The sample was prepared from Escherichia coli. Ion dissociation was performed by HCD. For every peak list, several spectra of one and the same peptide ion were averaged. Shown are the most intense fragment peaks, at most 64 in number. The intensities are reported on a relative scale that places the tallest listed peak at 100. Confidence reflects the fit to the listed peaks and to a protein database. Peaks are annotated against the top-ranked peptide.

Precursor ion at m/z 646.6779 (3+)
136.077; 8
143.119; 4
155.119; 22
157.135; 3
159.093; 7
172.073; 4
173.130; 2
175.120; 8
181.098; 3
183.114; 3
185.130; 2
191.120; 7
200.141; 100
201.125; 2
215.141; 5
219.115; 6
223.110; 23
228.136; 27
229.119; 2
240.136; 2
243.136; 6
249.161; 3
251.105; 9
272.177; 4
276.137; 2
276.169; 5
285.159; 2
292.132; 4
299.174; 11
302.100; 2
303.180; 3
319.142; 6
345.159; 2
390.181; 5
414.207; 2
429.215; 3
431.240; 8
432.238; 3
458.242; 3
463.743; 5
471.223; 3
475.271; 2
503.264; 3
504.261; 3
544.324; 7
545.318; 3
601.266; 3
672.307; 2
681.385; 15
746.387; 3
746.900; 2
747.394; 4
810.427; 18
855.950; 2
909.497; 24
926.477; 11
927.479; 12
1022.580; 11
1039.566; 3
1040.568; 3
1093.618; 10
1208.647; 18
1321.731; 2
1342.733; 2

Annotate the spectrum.
m/z 157.135: int(IA-CO)
m/z 172.073: int(GN)
m/z 175.120: y1
m/z 185.130: int(IA)
m/z 191.120: int(AF-CO)
m/z 200.141: a2
m/z 201.125: int(ID-CO)
m/z 219.115: int(AF)
m/z 228.136: b2
m/z 229.119: int(ID)
m/z 276.137: int(AFG)
m/z 285.159: int(GNI)
m/z 299.174: b3
m/z 303.180: y2
m/z 319.142: int(FGN)
m/z 390.181: int(AFGN)
m/z 414.207: int(NIDA)
m/z 431.240: y3
m/z 432.238: y3 iso1
m/z 475.271: a5
m/z 503.264: b5
m/z 544.324: y4
m/z 545.318: y4 iso1
m/z 681.385: y5
m/z 746.900: y13(2+)
m/z 747.394: y13(2+) iso1
m/z 810.427: y6
m/z 855.950: y15(2+)
m/z 909.497: y7
m/z 1022.580: y8
m/z 1093.618: y9
m/z 1208.647: y10
m/z 1321.731: y11

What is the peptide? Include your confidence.
- [+57.0215]-GIAFGNIDAIVEHIQQR (very strong, 99%)

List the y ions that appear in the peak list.
y1, y2, y3, y4, y5, y6, y7, y8, y9, y10, y11, y13 and y15.